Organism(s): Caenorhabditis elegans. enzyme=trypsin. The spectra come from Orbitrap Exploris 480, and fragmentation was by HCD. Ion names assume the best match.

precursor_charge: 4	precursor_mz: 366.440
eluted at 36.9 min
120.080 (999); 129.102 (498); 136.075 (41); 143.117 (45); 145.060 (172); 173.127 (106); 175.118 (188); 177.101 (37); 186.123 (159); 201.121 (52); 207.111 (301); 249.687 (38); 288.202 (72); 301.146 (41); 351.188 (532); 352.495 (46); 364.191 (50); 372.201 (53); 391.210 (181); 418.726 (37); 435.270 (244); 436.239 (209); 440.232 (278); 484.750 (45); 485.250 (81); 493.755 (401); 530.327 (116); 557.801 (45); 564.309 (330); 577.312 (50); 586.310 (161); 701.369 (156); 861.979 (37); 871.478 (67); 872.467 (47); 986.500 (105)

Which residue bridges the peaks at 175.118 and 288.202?
The interval measures 113.084 and matches leucine or isoleucine (L/I), residue mass 113.084.

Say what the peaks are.
175.12	y1+
288.20	y2+
435.27	y3+
564.31	y4+
701.37	y5+
351.19	y5++
871.48	y7+
436.24	y7++
986.50	y8+
493.76	y8++
557.80	y9++
372.20	y9+++
586.31	y10++
391.21	y10+++
440.23	y11+++
145.06	b2+
484.75	y8-H2O++
577.31	y10-H2O++
186.12	int. GK
301.15	int. GKD
120.08	imm(F)

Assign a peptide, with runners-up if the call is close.
1. GSFGKDGIHEFLR | almost certain

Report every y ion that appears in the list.
y1, y2, y3, y4, y5, y7, y8, y9, y10 and y11.